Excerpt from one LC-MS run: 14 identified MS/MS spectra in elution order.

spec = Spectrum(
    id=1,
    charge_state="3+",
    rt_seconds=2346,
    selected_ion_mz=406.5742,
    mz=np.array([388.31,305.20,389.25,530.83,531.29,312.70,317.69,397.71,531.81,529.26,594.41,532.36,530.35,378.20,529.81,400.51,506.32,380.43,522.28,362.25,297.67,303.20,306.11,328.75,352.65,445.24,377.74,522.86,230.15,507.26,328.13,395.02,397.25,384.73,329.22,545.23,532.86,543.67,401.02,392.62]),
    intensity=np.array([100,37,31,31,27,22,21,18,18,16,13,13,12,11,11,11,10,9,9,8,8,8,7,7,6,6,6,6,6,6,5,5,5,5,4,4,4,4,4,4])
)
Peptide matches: {"[+304.2071]-YRPPAPGR": "90%"}
Fragment ions: 312.70 is b2(2+), 522.28 is b7(2+), 594.41 is y6

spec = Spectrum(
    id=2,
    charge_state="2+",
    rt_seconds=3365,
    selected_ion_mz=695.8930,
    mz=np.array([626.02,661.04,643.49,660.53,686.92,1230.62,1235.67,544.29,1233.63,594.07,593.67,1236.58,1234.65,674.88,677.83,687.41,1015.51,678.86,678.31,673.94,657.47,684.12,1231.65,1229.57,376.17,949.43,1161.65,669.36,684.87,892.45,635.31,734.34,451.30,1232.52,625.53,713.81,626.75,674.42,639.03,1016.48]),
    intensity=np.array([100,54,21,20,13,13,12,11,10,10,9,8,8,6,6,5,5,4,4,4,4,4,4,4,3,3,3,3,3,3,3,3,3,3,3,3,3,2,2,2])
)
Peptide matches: {"[+304.2071]-AC[+57.0215]VVGTGPIGR": "90%"}
Fragment ions: 376.17 is b1, 635.31 is b3, 657.47 is y7, 686.92 is prec-H2O(2+), 734.34 is b4, 892.45 is b6, 949.43 is b7, 1015.51 is y10, 1016.48 is y10 M+1

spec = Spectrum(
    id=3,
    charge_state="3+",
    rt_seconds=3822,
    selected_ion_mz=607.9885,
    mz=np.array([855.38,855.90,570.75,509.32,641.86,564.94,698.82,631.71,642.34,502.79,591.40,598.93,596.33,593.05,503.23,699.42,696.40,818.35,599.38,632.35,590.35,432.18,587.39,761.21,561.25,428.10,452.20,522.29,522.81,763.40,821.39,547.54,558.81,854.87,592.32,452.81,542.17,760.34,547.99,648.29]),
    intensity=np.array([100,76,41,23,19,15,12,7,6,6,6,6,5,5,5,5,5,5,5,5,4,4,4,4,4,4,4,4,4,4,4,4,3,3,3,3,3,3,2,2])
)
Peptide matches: {"[+304.2071]-ITALAETGEAEGAER": "90%"}
Fragment ions: 432.18 is y4, 561.25 is y5, 590.35 is b3, 632.35 is y6, 818.35 is y8

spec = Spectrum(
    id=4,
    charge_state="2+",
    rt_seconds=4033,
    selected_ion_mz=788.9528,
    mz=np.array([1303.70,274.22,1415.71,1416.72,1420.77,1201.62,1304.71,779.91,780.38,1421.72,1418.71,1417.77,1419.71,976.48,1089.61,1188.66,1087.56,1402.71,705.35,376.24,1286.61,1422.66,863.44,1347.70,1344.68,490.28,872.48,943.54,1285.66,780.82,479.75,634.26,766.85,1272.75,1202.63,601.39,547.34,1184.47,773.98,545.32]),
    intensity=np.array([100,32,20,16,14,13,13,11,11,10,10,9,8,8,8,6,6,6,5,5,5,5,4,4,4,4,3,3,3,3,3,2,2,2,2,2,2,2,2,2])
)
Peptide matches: {"[+304.2071]-ANGSAGTLLVDVR": "99%"}
Fragment ions: 274.22 is y2, 376.24 is b1, 490.28 is b2, 547.34 is b3, 601.39 is y5, 634.26 is b4, 705.35 is b5, 779.91 is prec-H2O(2+), 863.44 is b7, 872.48 is y8, 943.54 is y9, 976.48 is b8, 1087.56 is y11, 1089.61 is b9, 1188.66 is b10, 1201.62 is y12, 1202.63 is y12 M+1, 1285.66 is b11-H2O, 1286.61 is b11-NH3, 1303.70 is b11, 1304.71 is b11 M+1, 1402.71 is b12

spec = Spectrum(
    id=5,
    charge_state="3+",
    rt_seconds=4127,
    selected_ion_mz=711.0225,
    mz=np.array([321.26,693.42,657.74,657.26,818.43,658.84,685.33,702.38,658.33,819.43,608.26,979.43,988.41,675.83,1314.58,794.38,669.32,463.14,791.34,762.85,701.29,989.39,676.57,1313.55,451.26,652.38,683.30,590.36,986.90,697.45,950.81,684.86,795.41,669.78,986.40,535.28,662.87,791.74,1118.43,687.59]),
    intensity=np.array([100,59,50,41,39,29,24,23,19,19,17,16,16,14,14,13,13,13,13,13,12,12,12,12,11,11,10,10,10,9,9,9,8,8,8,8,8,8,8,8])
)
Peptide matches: {"[+304.2071]-TEPSVPVEGHWFGNDR": "90%"}
Fragment ions: 535.28 is b2, 608.26 is y5, 657.74 is y11(2+), 669.32 is b10(2+), 701.29 is b4-H2O, 762.85 is b11(2+), 794.38 is y6, 795.41 is y6 M+1, 818.43 is b5, 819.43 is b5 M+1, 979.43 is b15(2+), 988.41 is y8, 989.39 is y8 M+1, 1313.55 is y11

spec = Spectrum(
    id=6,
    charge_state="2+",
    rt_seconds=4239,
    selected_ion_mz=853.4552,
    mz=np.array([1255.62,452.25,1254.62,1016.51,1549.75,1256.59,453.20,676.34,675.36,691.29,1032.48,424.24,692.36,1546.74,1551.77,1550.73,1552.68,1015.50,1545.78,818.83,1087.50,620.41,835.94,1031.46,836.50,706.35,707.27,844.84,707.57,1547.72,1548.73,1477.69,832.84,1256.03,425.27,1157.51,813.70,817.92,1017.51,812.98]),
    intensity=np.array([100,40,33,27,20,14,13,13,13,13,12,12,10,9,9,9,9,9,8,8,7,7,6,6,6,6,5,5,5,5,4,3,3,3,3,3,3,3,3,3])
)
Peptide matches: {"[+304.2071]-FPAAPQDC[+57.0215]LAGVR": "90%"}
Fragment ions: 424.24 is a1, 452.25 is b1, 453.20 is b1 M+1, 620.41 is b3, 675.36 is y6, 691.29 is b4, 1015.50 is y9, 1031.46 is b7, 1157.51 is y11, 1254.62 is y12

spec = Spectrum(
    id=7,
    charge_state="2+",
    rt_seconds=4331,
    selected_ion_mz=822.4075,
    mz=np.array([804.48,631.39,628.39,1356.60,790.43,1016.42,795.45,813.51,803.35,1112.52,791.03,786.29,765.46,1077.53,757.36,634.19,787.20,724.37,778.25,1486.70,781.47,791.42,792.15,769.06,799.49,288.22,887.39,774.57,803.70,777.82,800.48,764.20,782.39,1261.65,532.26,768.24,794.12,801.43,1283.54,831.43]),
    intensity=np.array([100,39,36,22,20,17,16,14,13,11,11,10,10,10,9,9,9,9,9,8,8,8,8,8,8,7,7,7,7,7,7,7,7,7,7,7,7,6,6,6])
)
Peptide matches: {"[+304.2071]-FDSETLDEDLR": "90%"}
Fragment ions: 288.22 is y2, 532.26 is y4, 765.46 is b4-H2O, 813.51 is prec-H2O(2+), 1077.53 is y9, 1112.52 is b7, 1356.60 is b9

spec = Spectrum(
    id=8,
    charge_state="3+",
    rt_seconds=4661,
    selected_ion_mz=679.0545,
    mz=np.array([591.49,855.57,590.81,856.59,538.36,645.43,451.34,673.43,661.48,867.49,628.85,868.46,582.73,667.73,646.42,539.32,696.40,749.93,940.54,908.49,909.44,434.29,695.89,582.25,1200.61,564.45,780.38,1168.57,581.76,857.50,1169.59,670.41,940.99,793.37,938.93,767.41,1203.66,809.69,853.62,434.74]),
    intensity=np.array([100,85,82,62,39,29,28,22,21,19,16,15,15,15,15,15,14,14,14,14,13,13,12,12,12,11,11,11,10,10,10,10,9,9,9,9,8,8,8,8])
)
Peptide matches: {"[+304.2071]-LGAVPIPGENGGMSK[+304.2071]": "90%"}
Fragment ions: 434.29 is y1-NH3, 451.34 is y1, 538.36 is y2, 539.32 is y2 M+1, 590.81 is y9(2+), 645.43 is b4, 646.42 is b4 M+1, 673.43 is prec-H2O(3+), 695.89 is y11(2+), 793.37 is b14(2+), 809.69 is y14(2+), 855.57 is b6

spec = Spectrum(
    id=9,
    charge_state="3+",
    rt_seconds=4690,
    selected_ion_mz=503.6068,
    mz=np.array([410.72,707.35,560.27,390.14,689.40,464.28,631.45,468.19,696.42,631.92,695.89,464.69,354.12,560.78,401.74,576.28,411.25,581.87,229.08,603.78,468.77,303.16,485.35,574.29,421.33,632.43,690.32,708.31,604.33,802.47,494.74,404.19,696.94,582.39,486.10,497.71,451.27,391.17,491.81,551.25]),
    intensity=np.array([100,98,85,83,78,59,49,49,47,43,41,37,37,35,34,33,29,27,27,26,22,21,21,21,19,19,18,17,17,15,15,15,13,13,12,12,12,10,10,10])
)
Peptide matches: {"[+304.2071]-AEAMIDALSQR": "99%"}
Fragment ions: 303.16 is y2, 390.14 is y3, 391.17 is y3 M+1, 401.74 is y7(2+), 410.72 is b5(2+), 468.19 is b6(2+), 485.35 is y4-H2O, 497.71 is prec-H2O(3+), 551.25 is b8-H2O(2+), 560.27 is b8(2+), 574.29 is y5, 576.28 is b3, 603.78 is b9(2+), 689.40 is y6, 690.32 is y6 M+1, 707.35 is b4, 708.31 is b4 M+1, 802.47 is y7

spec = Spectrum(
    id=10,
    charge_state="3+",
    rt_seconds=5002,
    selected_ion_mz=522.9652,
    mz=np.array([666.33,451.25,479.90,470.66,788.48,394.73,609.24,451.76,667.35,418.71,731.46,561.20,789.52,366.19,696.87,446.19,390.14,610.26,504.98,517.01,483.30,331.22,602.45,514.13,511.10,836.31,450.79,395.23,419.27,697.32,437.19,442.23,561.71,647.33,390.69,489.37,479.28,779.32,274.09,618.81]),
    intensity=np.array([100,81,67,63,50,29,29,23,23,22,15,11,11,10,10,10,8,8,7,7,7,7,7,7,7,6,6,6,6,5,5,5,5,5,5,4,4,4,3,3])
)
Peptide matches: {"[+304.2071]-ALLEGLGYDGVR": "99%"}
Fragment ions: 331.22 is y3, 366.19 is b4(2+), 390.14 is y7(2+), 394.73 is b5(2+), 418.71 is y8(2+), 446.19 is y4, 451.25 is b6(2+), 470.66 is b7-H2O(2+), 479.90 is b7(2+), 483.30 is y9(2+), 489.37 is b2, 561.20 is b8(2+), 602.45 is b3, 609.24 is y5, 610.26 is y5 M+1, 618.81 is b9(2+), 647.33 is b10(2+), 666.33 is y6, 667.35 is y6 M+1, 696.87 is b11(2+), 731.46 is b4, 779.32 is y7, 788.48 is b5, 789.52 is b5 M+1

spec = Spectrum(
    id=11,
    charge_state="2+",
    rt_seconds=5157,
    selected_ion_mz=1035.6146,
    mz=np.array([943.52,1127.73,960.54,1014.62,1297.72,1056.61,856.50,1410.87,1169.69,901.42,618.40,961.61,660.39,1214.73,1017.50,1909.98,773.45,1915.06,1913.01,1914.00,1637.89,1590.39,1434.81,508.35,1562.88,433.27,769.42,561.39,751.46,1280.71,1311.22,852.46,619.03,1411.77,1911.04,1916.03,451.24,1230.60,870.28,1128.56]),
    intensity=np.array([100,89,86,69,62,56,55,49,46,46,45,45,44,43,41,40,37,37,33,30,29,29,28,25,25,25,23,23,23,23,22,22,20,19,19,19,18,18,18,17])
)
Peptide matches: {"[+304.2071]-QQVIQLLSGYQGK[+304.2071]": "99%"}
Fragment ions: 433.27 is b1, 451.24 is y1, 508.35 is y2, 561.39 is b2, 618.40 is y3-H2O, 660.39 is b3, 773.45 is b4, 856.50 is y5, 901.42 is b5, 943.52 is y6, 1014.62 is b6, 1056.61 is y7, 1127.73 is b7, 1128.56 is b7 M+1, 1169.69 is y8, 1214.73 is b8, 1280.71 is y9-NH3, 1297.72 is y9, 1410.87 is y10, 1411.77 is y10 M+1, 1434.81 is b10, 1562.88 is b11, 1637.89 is y12

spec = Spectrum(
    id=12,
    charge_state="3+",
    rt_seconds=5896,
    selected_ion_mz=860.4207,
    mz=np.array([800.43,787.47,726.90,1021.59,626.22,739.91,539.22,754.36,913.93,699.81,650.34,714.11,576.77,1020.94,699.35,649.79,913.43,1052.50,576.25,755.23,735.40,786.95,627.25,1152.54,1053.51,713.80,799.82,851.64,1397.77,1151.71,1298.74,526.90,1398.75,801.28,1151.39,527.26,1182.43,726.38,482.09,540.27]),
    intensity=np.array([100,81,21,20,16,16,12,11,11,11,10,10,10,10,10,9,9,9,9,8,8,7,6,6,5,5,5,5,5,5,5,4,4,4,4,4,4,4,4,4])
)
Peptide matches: {"[+304.2071]-YANDNGIVFVADEIQSGFC[+57.0215]R": "90%"}
Fragment ions: 482.09 is y3, 539.22 is y4, 540.27 is y4 M+1, 576.25 is b8(2+), 626.22 is y5, 627.25 is y5 M+1, 649.79 is b9(2+), 699.81 is b10(2+), 754.36 is y6, 913.93 is b14(2+), 1020.94 is y18(2+) or b16(2+), 1052.50 is b7, 1053.51 is b7 M+1, 1151.71 is b8, 1182.43 is y10, 1298.74 is b9, 1397.77 is b10, 1398.75 is b10 M+1

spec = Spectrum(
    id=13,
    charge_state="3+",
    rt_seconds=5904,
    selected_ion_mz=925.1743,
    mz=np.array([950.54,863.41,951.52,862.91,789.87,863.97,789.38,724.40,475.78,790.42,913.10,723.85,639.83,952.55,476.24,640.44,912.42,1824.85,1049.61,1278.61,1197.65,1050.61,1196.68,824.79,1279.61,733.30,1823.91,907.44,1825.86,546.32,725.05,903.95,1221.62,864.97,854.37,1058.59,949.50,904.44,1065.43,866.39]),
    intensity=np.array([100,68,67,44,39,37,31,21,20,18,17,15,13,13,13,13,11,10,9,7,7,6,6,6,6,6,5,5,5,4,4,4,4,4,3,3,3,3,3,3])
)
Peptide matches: {"[+304.2071]-EAMEATGANVSVLFVPPAFSK[+304.2071]": "90%"}
Fragment ions: 475.78 is y6(2+), 639.83 is b10(2+), 723.85 is b12-H2O(2+), 789.87 is b13(2+), 863.41 is b14(2+), 912.42 is b15(2+), 950.54 is y6, 951.52 is y6 M+1, 1049.61 is y7, 1050.61 is y7 M+1, 1065.43 is b8, 1196.68 is y8, 1278.61 is b10, 1279.61 is b10 M+1, 1823.91 is b15

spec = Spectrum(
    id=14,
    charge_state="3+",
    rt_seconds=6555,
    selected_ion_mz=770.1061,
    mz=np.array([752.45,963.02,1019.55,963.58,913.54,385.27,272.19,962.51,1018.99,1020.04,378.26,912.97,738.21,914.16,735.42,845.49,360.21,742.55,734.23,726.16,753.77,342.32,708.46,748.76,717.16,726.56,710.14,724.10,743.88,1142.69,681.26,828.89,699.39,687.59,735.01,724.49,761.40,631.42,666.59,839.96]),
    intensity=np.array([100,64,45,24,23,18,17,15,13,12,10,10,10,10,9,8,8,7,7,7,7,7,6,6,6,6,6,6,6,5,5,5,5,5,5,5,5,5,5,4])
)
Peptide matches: {"[+304.2071]-AASPTLPTVFLM[+15.9949]QFVLPR": "90%"}
Fragment ions: 272.19 is y2, 385.27 is y3, 845.49 is b6, 912.97 is b14(2+), 963.02 is b15(2+), 1018.99 is b16(2+), 1019.55 is y8, 1142.69 is b9

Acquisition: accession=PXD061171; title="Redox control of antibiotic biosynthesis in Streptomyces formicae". Sample from Streptomyces formicae. Conditions of this sample: material: whole-cell biomass; medium: SFM agar; time: 5 days growth. The proteins underwent trypsin digestion. Mass spectrometer: Orbitrap Eclipse. Fragmentation method: CID. Low-resolution MS/MS; allow 0.5 m/z on fragment masses.